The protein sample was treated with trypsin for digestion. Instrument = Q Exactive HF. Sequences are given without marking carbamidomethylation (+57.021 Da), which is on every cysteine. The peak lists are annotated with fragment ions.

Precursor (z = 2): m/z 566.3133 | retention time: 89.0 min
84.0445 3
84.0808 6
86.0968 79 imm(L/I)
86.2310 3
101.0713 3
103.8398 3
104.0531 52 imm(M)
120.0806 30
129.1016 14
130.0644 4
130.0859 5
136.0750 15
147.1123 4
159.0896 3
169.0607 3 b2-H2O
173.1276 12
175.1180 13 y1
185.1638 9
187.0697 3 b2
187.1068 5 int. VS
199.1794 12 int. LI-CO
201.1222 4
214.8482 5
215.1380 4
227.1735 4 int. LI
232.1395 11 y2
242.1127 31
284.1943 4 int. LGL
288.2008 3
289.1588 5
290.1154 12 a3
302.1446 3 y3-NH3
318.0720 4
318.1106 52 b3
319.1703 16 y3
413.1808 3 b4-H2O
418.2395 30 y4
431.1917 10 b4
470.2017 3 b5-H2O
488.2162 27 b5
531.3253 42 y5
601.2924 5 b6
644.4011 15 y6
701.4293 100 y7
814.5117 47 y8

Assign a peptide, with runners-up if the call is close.
(ac)-SGMLGLIVSGR, probability 99%

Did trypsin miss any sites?
No.